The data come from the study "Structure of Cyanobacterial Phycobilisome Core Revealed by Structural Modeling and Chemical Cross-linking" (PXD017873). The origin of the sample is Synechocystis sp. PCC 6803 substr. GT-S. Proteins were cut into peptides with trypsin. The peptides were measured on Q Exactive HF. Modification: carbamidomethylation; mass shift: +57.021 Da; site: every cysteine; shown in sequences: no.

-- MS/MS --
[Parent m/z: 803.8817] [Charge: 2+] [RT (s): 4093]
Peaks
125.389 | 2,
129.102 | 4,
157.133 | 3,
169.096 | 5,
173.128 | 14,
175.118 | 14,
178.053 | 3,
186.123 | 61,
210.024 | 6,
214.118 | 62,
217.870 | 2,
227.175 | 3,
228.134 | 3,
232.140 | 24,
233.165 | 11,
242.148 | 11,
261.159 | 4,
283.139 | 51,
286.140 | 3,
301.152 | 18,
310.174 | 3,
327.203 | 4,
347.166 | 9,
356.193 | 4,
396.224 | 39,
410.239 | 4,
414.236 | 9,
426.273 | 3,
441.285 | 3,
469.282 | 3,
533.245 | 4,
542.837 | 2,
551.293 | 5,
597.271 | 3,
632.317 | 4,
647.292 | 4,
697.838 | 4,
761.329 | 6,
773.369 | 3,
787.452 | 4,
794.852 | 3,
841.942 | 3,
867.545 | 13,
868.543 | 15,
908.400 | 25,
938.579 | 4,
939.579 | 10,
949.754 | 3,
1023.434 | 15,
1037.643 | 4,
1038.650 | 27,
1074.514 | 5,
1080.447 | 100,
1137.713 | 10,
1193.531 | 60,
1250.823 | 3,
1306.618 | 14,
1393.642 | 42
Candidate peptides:
#1 NVSILGDFNNWDGR | 99%
Modified residues: none
Molecular formula: C70H103N21O23
Monoisotopic mass: 1605.7536 Da
Precursor error: -2.9 ppm
Share of listed intensity explained: 73%
Cleavages seen: 12 of 13
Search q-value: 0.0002
Measured neutral mass: 1605.749 Da
Ions assigned:
  1080.45 y9
  214.12 b2
  186.12 a2
  1193.53 y10
  283.14 b3-H2O
  1393.64 y12
  396.22 b4-H2O
  908.40 y7
  232.14 y2
  301.15 b3
  1023.43 y8
  1306.62 y11
  175.12 y1
  347.17 y3
  414.24 b4
  761.33 y6
  1074.51 b10
  647.29 y5
  533.25 y4
  597.27 y10(2+)
  227.18 int. IL
  286.14 int. LGD
Probably co-isolated: LQNLVVAPVGINVLR, 2+, precursor 803.00. Ions: b2 242.15, b3 356.19, y8 867.55, y9 938.58, y10 1037.64